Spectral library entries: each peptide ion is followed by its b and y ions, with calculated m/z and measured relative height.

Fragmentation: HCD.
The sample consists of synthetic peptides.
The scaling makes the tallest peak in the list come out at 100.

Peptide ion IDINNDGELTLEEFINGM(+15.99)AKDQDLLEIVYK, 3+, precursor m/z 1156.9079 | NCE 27
147.1128|8 <y1>
229.1183|47 <b2>
310.1761|31 <y2>
342.2024|22 <b3>
409.2445|22 <y3>
456.2453|16 <b4>
522.3286|21 <y4>
570.2882|14 <b5>
651.3712|12 <y5>
682.3770|8 <y11^2>
685.3151|26 <b6>
717.8956|13 <y12^2>
764.4553|6 <y6>
819.9240|11 <y14^2>
871.3792|16 <b8>
876.9455|36 <y15^2>
877.5393|18 <y7>
933.4875|20 <y16^2>
984.4633|6 <b9>
1007.0217|28 <y17^2>
1071.5430|37 <y18^2>
1085.5110|9 <b10>
1120.6249|13 <y9>
1136.0643|62 <y19^2>
1192.6063|51 <y20^2>
1235.6519|13 <y10>
1243.1301|100 <y21^2>
1299.6722|72 <y22^2>
1327.6376|10 <b12>
1364.1935|17 <y23^2>
1392.7042|78 <y24^2>
1409.6761|5 <b25^2>
1434.7838|8 <y12>
1450.2177|51 <y25^2>
1507.2391|45 <y26^2>
1564.2606|31 <y27^2>
1752.8837|9 <y15>

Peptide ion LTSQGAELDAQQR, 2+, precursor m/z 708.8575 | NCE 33
175.1190|14 <y1>
215.1390|28 <b2>
303.1775|8 <y2>
430.2170|9 <y7^2>
431.2361|11 <y3>
487.2511|3 <b5>
494.2463|24 <y9^2>
502.2732|40 <y4>
558.2756|11 <y10^2>
601.7916|3 <y11^2>
617.3002|41 <y5>
652.3155|4 <y12^2>
687.3308|6 <b7>
730.3842|46 <y6>
859.4268|42 <y7>
930.4639|32 <y8>
987.4854|100 <y9>
1115.5439|14 <y10>
1202.5760|26 <y11>
1303.6237|4 <y12>

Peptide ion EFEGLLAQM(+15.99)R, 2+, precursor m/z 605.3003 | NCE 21
175.1190|5 <y1>
277.1183|18 <b2>
317.6707|3 <y5^2>
322.1544|12 <y2>
374.2127|2 <y6^2>
402.7234|5 <y7^2>
406.1609|10 <b3>
450.2129|35 <y3>
463.1823|5 <b4>
467.2448|16 <y8^2>
521.2501|99 <y4>
540.7789|5 <y9^2>
576.2664|19 <b5>
634.3341|100 <y5>
689.3505|15 <b6>
747.4182|11 <y6>
760.3876|6 <b7>
804.4396|46 <y7>
888.4462|1 <b8>
933.4822|27 <y8>
1035.4816|1 <b9>

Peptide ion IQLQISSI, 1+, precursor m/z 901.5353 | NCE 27
132.1019|1 <y1>
219.1339|4 <y2>
242.1499|100 <b2>
306.1660|2 <y3>
355.2340|57 <b3>
419.2500|5 <y4>
483.2926|70 <b4>
547.3086|10 <y5>
596.3766|35 <b5>
660.3926|10 <y6>
683.4086|8 <b6>
770.4407|5 <b7>
788.4512|1 <y7>

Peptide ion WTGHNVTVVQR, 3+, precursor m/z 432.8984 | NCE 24
175.1190|41 <y1>
201.6266|9 <y3^2>
303.1775|22 <y2>
402.2459|69 <y3>
476.7698|23 <y8^2>
501.3144|60 <y4>
505.2805|24 <y9^2>
555.8044|78 <y10^2>
596.2576|6 <b5>
602.3621|100 <y5>
701.4304|20 <y6>
815.4734|24 <y7>

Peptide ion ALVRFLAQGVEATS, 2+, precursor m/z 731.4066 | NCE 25
106.0499|1 <y1>
185.1284|6 <b2>
207.0975|48 <y2>
278.1347|11 <y3>
284.1969|2 <b3>
407.1772|18 <y4>
440.2980|8 <b4>
450.2767|7 <b8^2>
478.7874|56 <b9^2>
506.2457|2 <y5>
528.3217|55 <b10^2>
563.2672|6 <y6>
587.3664|4 <b5>
592.8430|100 <b11^2>
628.3615|34 <b12^2>
678.8853|46 <b13^2>
691.3257|9 <y7>
700.4504|40 <b6>
762.3629|8 <y8>
771.4875|33 <b7>
899.5461|47 <b8>
956.5676|36 <b9>
1055.6360|62 <b10>
1178.6165|1 <y11>
1184.6786|36 <b11>
1255.7157|32 <b12>
1277.6848|1 <y12>